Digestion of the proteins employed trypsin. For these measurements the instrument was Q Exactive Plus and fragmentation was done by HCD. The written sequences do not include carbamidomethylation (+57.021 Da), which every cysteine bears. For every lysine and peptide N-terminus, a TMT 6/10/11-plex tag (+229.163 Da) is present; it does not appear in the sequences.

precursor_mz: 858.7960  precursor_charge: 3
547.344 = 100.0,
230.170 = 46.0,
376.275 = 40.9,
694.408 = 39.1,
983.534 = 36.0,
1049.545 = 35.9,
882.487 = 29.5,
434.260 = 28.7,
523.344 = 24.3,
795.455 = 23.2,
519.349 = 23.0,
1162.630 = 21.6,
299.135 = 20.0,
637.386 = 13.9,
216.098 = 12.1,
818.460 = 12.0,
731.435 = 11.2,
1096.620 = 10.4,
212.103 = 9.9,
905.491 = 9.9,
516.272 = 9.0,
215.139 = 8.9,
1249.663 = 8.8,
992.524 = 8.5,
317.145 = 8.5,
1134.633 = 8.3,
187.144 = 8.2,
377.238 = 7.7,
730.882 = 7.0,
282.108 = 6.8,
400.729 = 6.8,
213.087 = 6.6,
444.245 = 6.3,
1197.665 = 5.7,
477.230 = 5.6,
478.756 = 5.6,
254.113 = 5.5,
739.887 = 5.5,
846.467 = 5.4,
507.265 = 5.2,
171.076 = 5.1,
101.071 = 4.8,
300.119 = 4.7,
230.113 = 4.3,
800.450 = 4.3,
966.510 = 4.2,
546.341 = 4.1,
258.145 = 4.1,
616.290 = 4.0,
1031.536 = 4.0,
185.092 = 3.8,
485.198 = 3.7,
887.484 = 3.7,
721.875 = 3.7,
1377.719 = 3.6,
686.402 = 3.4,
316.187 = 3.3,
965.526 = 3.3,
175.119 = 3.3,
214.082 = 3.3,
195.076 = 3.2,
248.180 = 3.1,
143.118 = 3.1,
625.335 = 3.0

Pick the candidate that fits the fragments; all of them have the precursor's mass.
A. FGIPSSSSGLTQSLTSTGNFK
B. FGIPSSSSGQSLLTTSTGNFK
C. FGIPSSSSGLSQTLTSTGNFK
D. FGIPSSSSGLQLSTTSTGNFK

C
Compare the matched b and y ions: 17 for A, 17 for B, 20 for C and 16 for D.

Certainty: almost certain
Fragment ions: {"y1+": 376.28, "y2+": 523.34, "y3+": 637.39, "y4+": 694.41, "y5+": 795.46, "y6+": 882.49, "y7+": 983.53, "y8+": 1096.62, "y9+": 1197.67, "b1+": 377.24, "b2+": 434.26, "b3+": 547.34, "b5+": 731.44, "b6+": 818.46, "b7+": 905.49, "b8+": 992.52, "b9+": 1049.55, "b10+": 1162.63, "b11+": 1249.66, "b12+": 1377.72, "y7-H2O+": 965.53, "y7-NH3+": 966.51, "b6-H2O+": 800.45, "b7-H2O+": 887.48, "b9-H2O+": 1031.54, "a3+": 519.35, "a10+": 1134.63, "PS internal": 185.09, "TL-CO internal": 187.14, "QT-H2O internal": 212.10, "TL internal": 215.14, "SQ internal": 216.10, "QT internal": 230.11, "SGL internal": 258.15, "SQT-H2O internal": 299.14, "TLT internal": 316.19, "SQT internal": 317.15, "QTLT internal": 444.25, "imm Q": 101.07, "whole tag": 230.17}